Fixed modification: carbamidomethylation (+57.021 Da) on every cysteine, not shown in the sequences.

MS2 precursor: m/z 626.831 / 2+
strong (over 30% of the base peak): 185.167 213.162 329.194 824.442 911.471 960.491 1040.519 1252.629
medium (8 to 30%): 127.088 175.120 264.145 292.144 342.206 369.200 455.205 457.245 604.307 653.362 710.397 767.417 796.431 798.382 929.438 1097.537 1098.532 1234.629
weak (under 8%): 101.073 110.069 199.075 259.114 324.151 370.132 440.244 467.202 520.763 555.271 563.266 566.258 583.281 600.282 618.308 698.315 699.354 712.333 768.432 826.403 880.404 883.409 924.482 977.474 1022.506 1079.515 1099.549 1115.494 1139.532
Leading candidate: VLEDEIEHLR [99%]
PTMs: none; Chemical formula: C54H89N15O19; Calculated monoisotopic mass: 1251.6459 Da; Intensity explained: 37%; Measured neutral mass: 1251.647 Da; Order not fixed by the main ion series: V1-L2, E5-I6, E7-L9
Explained peaks:
110.069: immonium H
175.120: y1
185.167: a2
213.162: b2
342.206: b3
520.763: y8^2
618.308: p-17^2
699.354: b6
796.431: y6
911.471: y7
1022.506: y8-18
1040.519: y8

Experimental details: Species listed for the study: Homo sapiens and Trypanosoma cruzi cruzi. Digested with trypsin. The mass spectrometer was TripleTOF 6600.